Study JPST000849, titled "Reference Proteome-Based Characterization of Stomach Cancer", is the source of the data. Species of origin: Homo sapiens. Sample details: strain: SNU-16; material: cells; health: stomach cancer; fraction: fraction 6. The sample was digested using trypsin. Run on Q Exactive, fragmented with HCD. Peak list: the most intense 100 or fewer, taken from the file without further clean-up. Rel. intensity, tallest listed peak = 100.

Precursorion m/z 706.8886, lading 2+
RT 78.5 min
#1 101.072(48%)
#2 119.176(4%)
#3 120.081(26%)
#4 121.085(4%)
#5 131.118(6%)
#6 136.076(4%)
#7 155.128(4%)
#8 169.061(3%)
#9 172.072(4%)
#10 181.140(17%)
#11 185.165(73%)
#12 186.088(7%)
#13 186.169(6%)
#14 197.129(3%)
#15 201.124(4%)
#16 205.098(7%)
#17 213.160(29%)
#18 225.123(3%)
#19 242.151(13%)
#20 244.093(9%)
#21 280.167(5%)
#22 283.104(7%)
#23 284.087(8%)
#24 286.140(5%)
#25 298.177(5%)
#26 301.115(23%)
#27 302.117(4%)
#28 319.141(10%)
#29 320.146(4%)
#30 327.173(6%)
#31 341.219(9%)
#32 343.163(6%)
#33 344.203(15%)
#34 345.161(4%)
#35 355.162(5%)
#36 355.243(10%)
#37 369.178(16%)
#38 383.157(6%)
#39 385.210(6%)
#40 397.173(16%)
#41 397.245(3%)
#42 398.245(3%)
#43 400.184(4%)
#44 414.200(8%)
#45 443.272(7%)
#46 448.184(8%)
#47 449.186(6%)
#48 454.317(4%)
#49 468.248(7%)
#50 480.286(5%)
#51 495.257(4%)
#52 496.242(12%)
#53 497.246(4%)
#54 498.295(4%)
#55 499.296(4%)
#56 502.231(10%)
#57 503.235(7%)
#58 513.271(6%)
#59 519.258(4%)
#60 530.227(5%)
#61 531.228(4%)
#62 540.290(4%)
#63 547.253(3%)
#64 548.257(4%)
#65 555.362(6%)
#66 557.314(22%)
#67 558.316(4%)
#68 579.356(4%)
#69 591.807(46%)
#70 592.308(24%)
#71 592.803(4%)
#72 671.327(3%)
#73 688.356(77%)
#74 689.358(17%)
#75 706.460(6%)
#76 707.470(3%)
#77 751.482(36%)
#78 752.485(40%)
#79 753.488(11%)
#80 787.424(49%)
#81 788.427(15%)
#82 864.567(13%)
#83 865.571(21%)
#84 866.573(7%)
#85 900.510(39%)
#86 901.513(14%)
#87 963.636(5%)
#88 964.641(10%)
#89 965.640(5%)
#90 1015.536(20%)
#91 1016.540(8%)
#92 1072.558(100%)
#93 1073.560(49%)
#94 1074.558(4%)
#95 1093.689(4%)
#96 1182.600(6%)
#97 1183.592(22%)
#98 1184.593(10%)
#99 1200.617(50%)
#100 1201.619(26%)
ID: VLQGDLVMNVYR(+6)
Estimated probability: 0.99
Molecular formula: C56[13C]6H103N17O18S | Error: +2.7 ppm | Explained intensity: 68% | Measured neutral mass: 1411.763 Da | Residues the ladder does not order: V1-L2
Annotated peaks: y9 at 1072.56 | y5 at 688.36 | a2 at 185.17 | y10 at 1200.62 | y9 isotope at 1073.56 | y6 at 787.42 | immonium Q at 101.07 | y10-H2O^2 at 591.81 | y7 at 900.51 | b2 at 213.16 | y10 isotope at 1201.62 | y10-H2O^2 isotope at 592.31 | internal QGD at 301.12 | y10-NH3 at 1183.59 | y4 at 557.31 | y8 at 1015.54 | y5 isotope at 689.36 | y1 at 181.14 | y6 isotope at 788.43 | y2 at 344.20 | y7 isotope at 901.51 | internal LQ at 242.15 | b5-NH3 at 496.24 | y10-NH3 isotope at 1184.59 | b3 at 341.22 | y8 isotope at 1016.54 | internal LQGD at 414.20 | y3 at 443.27 | internal QG at 186.09 | y2-NH3 at 327.17 | b5 at 513.27 | a2 isotope at 186.17 | internal GDLV at 385.21 | y10-H2O at 1182.60 | internal GDL at 286.14 | y9 2nd isotope at 1074.56 | immonium Y at 136.08 | b5-H2O at 495.26 | b5-NH3 isotope at 497.25 | y4-NH3 at 540.29 | internal VMN at 345.16 | y4 isotope at 558.32 | internal QGD isotope at 302.12 | y5-NH3 at 671.33 | b4 at 398.25